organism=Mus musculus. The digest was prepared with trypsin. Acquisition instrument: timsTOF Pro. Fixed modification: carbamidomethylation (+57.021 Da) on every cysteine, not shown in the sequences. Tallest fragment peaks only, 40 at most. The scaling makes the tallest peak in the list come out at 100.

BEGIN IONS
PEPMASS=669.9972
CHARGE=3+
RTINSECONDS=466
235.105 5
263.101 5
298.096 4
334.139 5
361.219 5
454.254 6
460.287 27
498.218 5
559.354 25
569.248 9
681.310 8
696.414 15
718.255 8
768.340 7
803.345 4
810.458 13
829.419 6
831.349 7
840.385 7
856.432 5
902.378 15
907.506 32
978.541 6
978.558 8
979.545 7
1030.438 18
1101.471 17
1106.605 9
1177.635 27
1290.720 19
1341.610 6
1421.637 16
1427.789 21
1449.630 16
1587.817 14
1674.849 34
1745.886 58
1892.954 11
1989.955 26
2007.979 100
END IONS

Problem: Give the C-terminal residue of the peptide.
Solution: R, that is, arginine.

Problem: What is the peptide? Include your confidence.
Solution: DFASCHLAQAPNHVVVSR
Assignment confidence: secure
Other candidates: none found

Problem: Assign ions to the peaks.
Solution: 235.105: a2, 263.101: b2, 298.096: int(CH), 334.139: b3, 361.219: y3, 454.254: y8^2+, 460.287: y4, 559.354: y5, 696.414: y6, 718.255: b6, 803.345: a7, 810.458: y7, 829.419: y15-17^2+, 831.349: b7, 902.378: b8, 907.506: y8, 978.541: y9, 979.545: y9 isotope, 1030.438: b9, 1101.471: b10, 1106.605: y10, 1177.635: y11, 1290.720: y12, 1421.637: a13, 1427.789: y13, 1449.630: b13, 1587.817: y14, 1674.849: y15, 1745.886: y16, 1892.954: y17, 2007.979: p